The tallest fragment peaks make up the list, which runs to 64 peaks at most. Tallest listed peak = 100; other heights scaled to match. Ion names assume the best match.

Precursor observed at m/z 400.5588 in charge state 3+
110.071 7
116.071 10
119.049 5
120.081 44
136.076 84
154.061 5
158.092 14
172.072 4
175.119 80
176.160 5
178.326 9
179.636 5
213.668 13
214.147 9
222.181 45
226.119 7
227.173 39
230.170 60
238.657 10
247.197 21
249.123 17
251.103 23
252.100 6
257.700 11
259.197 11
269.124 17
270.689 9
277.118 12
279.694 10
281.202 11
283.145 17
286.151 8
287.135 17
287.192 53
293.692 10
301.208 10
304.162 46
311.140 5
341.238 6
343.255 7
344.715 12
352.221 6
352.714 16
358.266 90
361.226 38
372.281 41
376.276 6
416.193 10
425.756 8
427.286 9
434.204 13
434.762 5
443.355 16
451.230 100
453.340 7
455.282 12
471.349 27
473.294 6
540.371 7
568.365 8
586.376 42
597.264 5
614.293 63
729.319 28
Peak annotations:
mz,ion
451.230,y3
358.266,b1
136.076,immonium Y
175.119,y1
614.293,y4
230.170,tag ion
304.162,y2
120.081,immonium F
586.376,b3
227.173,b2-H2O 2+
729.319,y5
471.349,b2
249.123,FE-CO internal
283.145,YF-CO internal
287.135,y2-NH3
443.355,a2
158.092,y1-NH3
434.204,y3-NH3
277.118,FE internal
293.692,b3 2+
286.151,y2-H2O
568.365,b3-H2O
226.119,y3 2+
453.340,b2-H2O
179.636,b1 2+
311.140,YF internal
597.264,y4-NH3
Call: (tmt)-KIDYFER
Assignment confidence: medium
Close rivals: K(tmt)IDYFER (very low)
The peaks do not settle the modification site.
Precursor neutral mass: 1198.655 Da

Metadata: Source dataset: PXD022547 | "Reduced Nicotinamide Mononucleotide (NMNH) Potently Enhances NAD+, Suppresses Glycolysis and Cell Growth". The material is from Homo sapiens. Sample conditions: material: cultured cells. The protease used was trypsin. Fragmentation was carried out by HCD, with Orbitrap Fusion Lumos as the instrument.